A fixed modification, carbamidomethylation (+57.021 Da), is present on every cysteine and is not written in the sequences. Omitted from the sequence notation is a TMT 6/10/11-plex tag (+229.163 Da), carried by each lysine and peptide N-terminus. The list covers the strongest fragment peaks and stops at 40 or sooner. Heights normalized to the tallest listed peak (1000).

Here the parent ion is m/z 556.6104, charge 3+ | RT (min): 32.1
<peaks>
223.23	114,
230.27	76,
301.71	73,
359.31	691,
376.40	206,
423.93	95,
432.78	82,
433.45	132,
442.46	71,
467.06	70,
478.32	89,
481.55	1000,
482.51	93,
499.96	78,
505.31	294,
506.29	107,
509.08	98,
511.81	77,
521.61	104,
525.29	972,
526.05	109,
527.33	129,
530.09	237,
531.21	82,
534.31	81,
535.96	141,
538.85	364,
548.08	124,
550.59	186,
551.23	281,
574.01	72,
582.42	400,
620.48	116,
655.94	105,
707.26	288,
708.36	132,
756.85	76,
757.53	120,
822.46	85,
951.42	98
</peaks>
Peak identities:
y_1 +K	376.40
y_2 +E	505.31
y_3 +D	620.48
y_4 +S	707.26
y_5 +D	822.46
y_6 +E	951.42
b_4++	359.31
b_5++ +E	423.93
b_6++ +D	481.55
b_8++ +SD	582.42
parent-H2O+++	550.59
y_2 iso1	506.29
y_4 iso1	708.36
Rank 1: RSEDEDSDEK
Est. probability: 99%
Mods: only the fixed ones
Chemical formula: C61[13C]8H112N16[15N]2O29
Monoisotopic mass: 1666.8052 Da
Error: +2.5 ppm
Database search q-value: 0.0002

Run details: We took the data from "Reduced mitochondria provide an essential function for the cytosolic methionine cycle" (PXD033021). Organism: Paratrimastix pyriformis. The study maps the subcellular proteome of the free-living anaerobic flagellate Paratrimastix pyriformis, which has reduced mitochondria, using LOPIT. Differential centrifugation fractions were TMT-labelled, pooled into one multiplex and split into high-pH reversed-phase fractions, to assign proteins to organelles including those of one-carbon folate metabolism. Experimental condition: material: cells; tmt channels: differential centrifugation subcellular fractions (LOPIT). For digestion, trypsin was used. Acquired on Orbitrap Fusion with CID. The fragment scans are low resolution (about ±0.5 m/z).